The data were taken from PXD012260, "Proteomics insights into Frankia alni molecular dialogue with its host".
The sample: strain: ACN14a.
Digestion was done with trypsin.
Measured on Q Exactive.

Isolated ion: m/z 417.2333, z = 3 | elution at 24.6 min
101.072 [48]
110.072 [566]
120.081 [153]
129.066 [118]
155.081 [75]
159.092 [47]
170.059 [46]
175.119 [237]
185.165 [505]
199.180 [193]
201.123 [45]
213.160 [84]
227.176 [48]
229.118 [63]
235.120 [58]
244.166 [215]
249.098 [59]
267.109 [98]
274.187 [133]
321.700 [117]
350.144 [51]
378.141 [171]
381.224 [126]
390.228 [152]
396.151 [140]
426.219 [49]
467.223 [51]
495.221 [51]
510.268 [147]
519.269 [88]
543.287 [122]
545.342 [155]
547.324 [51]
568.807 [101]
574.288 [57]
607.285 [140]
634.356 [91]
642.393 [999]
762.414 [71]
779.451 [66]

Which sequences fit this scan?
LVEEHPGVLTR
Assignment confidence: 0.99

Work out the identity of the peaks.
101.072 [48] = none
110.072 [566] = immonium H
120.081 [153] = none
129.066 [118] = none
155.081 [75] = internal-PG
159.092 [47] = none
170.059 [46] = none
175.119 [237] = y1
185.165 [505] = a2
199.180 [193] = none
201.123 [45] = internal-VE-CO
213.160 [84] = b2
227.176 [48] = none
229.118 [63] = internal-VE
235.120 [58] = internal-HP
244.166 [215] = none
249.098 [59] = internal-EH-H2O
267.109 [98] = internal-EH
274.187 [133] = none
321.700 [117] = y6^2
350.144 [51] = none
378.141 [171] = internal-EEH-H2O
381.224 [126] = y7-H2O^2
390.228 [152] = y7^2
396.151 [140] = internal-EEH
426.219 [49] = none
467.223 [51] = none
495.221 [51] = internal-VEEH
510.268 [147] = y9-H2O^2
519.269 [88] = y9^2
543.287 [122] = none
545.342 [155] = y5
547.324 [51] = none
568.807 [101] = y10^2
574.288 [57] = none
607.285 [140] = none
634.356 [91] = none
642.393 [999] = y6
762.414 [71] = none
779.451 [66] = y7

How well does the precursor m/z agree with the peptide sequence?
Theoretical m/z 417.2348; mass error -3.6 ppm.

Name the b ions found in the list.
b2.

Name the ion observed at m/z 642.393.
The peak at m/z 642.393 is assigned to y6, which represents the last 6 residues (PGVLTR), charge 1+.